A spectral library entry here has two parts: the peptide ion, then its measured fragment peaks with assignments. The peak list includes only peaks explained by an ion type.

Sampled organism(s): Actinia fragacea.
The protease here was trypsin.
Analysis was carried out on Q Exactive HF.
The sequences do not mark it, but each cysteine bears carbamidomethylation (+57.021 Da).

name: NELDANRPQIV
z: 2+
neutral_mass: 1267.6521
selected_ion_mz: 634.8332
data:
- [102.055, 176, "imm(E)"]
- [187.071, 50, "int DA"]
- [201.122, 87, "int LD-CO"]
- [216.097, 524, "a2"]
- [226.081, 329, "b2-H2O"]
- [226.117, 162, "int PQ"]
- [229.117, 89, "int LD"]
- [231.169, 85, "y2"]
- [242.149, 227, "int QI"]
- [244.092, 859, "b2"]
- [339.165, 65, "b3-H2O"]
- [340.150, 64, "b3-NH3"]
- [357.175, 287, "b3"]
- [456.279, 110, "y4"]
- [612.378, 76, "y5"]
- [726.422, 198, "y6"]
- [797.457, 460, "y7"]
- [813.384, 50, "b7"]
- [895.459, 63, "y8-NH3"]
- [912.484, 999, "y8"]
- [1025.568, 805, "y9"]
- [1038.489, 182, "b9"]
Certainty: secure, 99%

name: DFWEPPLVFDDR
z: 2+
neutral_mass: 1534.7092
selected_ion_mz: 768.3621
data:
- [120.080, 50, "imm(F)"]
- [159.091, 906, "imm(W)"]
- [175.118, 108, "y1"]
- [183.148, 38, "int PL-CO"]
- [211.143, 51, "int PL"]
- [235.106, 187, "a2"]
- [263.101, 136, "b2"]
- [288.132, 33, "int WE-CO"]
- [290.144, 217, "y2"]
- [308.195, 25, "int PPL"]
- [310.211, 12, "int PLV"]
- [316.128, 103, "int WE"]
- [334.153, 17, "int FW"]
- [405.170, 25, "y3"]
- [407.263, 21, "int PPLV"]
- [431.224, 80, "y7^2+"]
- [449.180, 110, "b3"]
- [479.750, 404, "y8^2+"]
- [552.238, 79, "y4"]
- [572.303, 10, "int PLVFD"]
- [578.221, 64, "b4"]
- [651.304, 60, "y5"]
- [669.356, 54, "int PPLVFD"]
- [764.389, 55, "y6"]
- [861.441, 163, "y7"]
- [940.480, 39, "y8-H2O"]
- [941.469, 47, "y8-NH3"]
- [958.493, 999, "y8"]
- [1069.524, 60, "y9-H2O"]
- [1087.536, 142, "y9"]
- [1273.612, 42, "y10"]
Certainty: secure, 99%

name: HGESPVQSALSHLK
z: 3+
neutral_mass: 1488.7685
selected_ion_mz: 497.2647
data:
- [101.071, 354, "imm(Q)"]
- [102.055, 116, "imm(E)"]
- [110.071, 330, "imm(H)"]
- [129.102, 339, "y1-H2O"]
- [130.086, 115, "y1-NH3"]
- [131.081, 67, "int SA-CO"]
- [147.112, 312, "y1"]
- [159.076, 92, "int SA"]
- [173.128, 252, "int LS-CO"]
- [195.087, 67, "b2"]
- [201.122, 261, "int LS"]
- [225.097, 97, "int SH"]
- [245.605, 75, "b5-H2O^2+"]
- [251.149, 61, "int HL"]
- [254.610, 357, "b5^2+"]
- [260.196, 79, "y2"]
- [324.128, 68, "b3"]
- [338.180, 110, "int LSH"]
- [393.149, 276, "b4-H2O"]
- [397.254, 121, "y3"]
- [402.683, 60, "b8-H2O^2+"]
- [411.160, 999, "b4"]
- [433.245, 80, "y8-H2O^2+"]
- [433.738, 76, "y8-NH3^2+"]
- [484.285, 200, "y4"]
- [508.212, 64, "b5"]
- [579.284, 143, "a6"]
- [589.267, 86, "b6-H2O"]
- [597.368, 210, "y5"]
- [607.280, 600, "b6"]
- [668.405, 161, "y6"]
- [755.436, 519, "y7"]
- [866.469, 255, "y8-NH3"]
- [883.493, 187, "y8"]
Certainty: secure, 99%

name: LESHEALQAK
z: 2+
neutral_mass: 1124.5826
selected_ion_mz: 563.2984
data:
- [101.071, 181, "imm(Q)"]
- [102.055, 90, "imm(E)"]
- [110.071, 850, "imm(H)"]
- [129.102, 999, "y1-H2O"]
- [130.086, 240, "y1-NH3"]
- [147.112, 329, "y1"]
- [200.139, 52, "y2-H2O"]
- [215.138, 189, "a2"]
- [218.149, 133, "y2"]
- [243.133, 84, "b2"]
- [398.717, 97, "y7^2+"]
- [425.176, 67, "int SHEA"]
- [442.233, 87, "y8^2+"]
- [497.748, 107, "y9-H2O^2+"]
- [506.755, 84, "y9^2+"]
- [530.328, 57, "y5"]
- [659.367, 131, "y6"]
- [667.299, 107, "b6"]
- [762.369, 80, "b7-H2O"]
- [780.382, 99, "b7"]
- [883.456, 126, "y8"]
- [908.441, 62, "b8"]
Certainty: secure, 99%

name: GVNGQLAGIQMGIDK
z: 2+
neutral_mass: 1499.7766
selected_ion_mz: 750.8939
data:
- [101.071, 232, "imm(Q)"]
- [129.102, 742, "a2"]
- [147.112, 214, "y1"]
- [157.096, 339, "b2"]
- [171.112, 106, "int GI"]
- [172.071, 132, "int NG"]
- [186.087, 134, "int GQ"]
- [201.122, 240, "int ID-CO"]
- [229.118, 137, "int ID"]
- [242.149, 128, "int QL"]
- [262.138, 280, "y2"]
- [271.138, 161, "b3"]
- [299.170, 138, "int GQL"]
- [300.129, 316, "int NGQ"]
- [328.160, 167, "b4"]
- [432.244, 371, "y4"]
- [563.283, 369, "y5"]
- [569.302, 120, "b6"]
- [674.314, 156, "y6-NH3"]
- [691.342, 301, "y6"]
- [804.421, 120, "y7"]
- [861.445, 771, "y8"]
- [932.482, 999, "y9"]
- [1045.567, 635, "y10"]
- [1230.648, 158, "y12"]
- [1231.647, 162, "y12 iso1"]
Certainty: secure, 99%